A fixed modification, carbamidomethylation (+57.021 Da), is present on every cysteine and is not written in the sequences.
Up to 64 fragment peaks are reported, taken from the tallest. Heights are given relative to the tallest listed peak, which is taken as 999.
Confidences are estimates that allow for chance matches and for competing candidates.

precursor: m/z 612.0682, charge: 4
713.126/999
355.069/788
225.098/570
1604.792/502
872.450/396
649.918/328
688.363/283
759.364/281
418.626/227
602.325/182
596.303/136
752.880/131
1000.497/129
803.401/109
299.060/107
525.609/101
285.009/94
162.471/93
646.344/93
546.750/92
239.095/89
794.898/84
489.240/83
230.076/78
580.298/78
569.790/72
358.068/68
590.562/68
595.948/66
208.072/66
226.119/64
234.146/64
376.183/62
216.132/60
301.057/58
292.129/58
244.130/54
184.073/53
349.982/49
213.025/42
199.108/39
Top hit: SHTDKLNTQVALHQLYQYASK
Certainty: 0.90
Other candidates: none in contention
Precursor mass error: -0.5 ppm; Bond coverage: 6 of 20; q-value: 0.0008; Precursor neutral mass: 2444.244 Da; Stretches of unproven order: S1-H2, T3-H13, Q17-A19, S20-K21
Peak assignments: [(225.10, "b2"), (872.45, "y7"), (759.36, "y6"), (596.30, "y5"), (1000.50, "y8"), (646.34, "b12-NH3++"), (234.15, "y2"), (216.13, "y2-H2O")]

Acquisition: Organism: Carassius carassius. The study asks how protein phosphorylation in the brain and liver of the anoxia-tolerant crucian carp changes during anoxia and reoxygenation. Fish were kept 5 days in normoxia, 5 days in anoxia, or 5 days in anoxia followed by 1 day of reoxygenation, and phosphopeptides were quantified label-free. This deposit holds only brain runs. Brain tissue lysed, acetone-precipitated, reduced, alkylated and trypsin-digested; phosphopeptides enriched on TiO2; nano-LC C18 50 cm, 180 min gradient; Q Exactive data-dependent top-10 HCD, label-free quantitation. Recorded for this sample: material: brain; extract: phosphopeptides (TiO2 enrichment). The proteins had been digested by trypsin. Acquired on Q Exactive.